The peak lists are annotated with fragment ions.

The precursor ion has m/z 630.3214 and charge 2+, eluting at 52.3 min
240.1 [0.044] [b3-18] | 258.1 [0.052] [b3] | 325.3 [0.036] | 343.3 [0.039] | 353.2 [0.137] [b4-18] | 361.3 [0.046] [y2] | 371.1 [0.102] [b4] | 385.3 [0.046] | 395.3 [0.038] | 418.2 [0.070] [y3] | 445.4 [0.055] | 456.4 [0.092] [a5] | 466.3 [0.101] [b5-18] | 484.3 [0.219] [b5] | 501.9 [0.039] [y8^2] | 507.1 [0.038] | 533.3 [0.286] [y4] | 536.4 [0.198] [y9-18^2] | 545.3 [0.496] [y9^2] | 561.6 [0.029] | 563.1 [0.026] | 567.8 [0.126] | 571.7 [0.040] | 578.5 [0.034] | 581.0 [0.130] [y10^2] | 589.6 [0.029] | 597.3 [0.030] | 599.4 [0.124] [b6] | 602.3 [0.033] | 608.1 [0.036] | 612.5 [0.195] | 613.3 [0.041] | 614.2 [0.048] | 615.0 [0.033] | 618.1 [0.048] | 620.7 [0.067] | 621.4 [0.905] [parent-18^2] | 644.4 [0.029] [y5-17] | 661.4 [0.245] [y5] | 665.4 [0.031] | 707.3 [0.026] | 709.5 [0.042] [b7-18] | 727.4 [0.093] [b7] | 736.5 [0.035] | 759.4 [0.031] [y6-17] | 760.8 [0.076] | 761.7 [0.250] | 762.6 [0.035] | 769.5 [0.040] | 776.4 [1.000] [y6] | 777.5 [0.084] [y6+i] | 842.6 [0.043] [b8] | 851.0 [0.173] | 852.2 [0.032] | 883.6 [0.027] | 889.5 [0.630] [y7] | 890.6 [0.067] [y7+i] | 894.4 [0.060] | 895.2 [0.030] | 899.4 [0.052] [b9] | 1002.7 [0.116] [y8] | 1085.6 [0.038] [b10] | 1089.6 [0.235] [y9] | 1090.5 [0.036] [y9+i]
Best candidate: VASLIDQN[+0.9840]GWR (99%)
Molecular formula: C55H86N16O18 | Monoisotopic mass: 1258.6306 Da | Mass error: -1.9 ppm | From protein: MacB-like periplasmic core domain (SAMN02745229_00489, A0A1M5T4Y0) | Location: 41-51 | Neutral mass: 1258.628 Da | Residues the ladder does not order: none

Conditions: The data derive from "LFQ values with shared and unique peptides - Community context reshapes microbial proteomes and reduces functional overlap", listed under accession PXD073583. Experimental condition: medium: YCFA medium. Digest: trypsin. Fragmentation used: CID. MS2 resolution: low (0.5 m/z tolerance).